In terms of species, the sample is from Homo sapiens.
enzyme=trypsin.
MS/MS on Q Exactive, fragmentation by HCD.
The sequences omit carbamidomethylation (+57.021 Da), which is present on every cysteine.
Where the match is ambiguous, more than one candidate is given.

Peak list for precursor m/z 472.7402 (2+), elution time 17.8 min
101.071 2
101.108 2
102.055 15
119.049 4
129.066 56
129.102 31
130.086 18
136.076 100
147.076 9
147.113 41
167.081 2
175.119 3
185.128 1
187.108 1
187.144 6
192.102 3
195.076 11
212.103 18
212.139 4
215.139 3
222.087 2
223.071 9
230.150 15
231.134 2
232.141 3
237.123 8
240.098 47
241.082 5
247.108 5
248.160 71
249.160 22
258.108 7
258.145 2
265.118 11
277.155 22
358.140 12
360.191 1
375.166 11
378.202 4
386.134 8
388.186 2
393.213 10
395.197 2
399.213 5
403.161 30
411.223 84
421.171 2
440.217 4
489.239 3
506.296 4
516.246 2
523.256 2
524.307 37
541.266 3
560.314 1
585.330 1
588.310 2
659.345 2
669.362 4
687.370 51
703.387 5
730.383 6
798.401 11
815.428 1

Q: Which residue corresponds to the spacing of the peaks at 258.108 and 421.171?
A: Difference 163.063, in line with tyrosine (Y) (residue mass 163.063).

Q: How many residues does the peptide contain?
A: The peptide is 7 residues long.

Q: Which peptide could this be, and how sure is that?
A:
1. EQYLYTK, high

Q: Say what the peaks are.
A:
147.113: y1 +K
248.160: y2 +T
411.223: y3 +Y
524.307: y4 +L
687.370: y5 +Y
815.428: y6 +Q
258.108: b2 +EQ
421.171: b3 +Y
129.102: y1-H2O
130.086: y1-NH3
230.150: y2-H2O
231.134: y2-NH3
393.213: y3-H2O
506.296: y4-H2O
669.362: y5-H2O
798.401: y6-NH3
399.213: y6-H2O++
240.098: b2-H2O
241.082: b2-NH3
403.161: b3-H2O
516.246: b4-H2O
102.055: a1
237.123: internal-YT-CO
247.108: internal-YT-H2O
249.160: internal-YL-CO
265.118: internal-YT
277.155: internal-YL
360.191: internal-LYT-H2O
378.202: internal-LYT
440.217: internal-YLY
541.266: internal-YLYT
101.071: Imm-Q
101.108: Imm-K
136.076: Imm-Y

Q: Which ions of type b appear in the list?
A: b2 and b3.

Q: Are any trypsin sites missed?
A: None.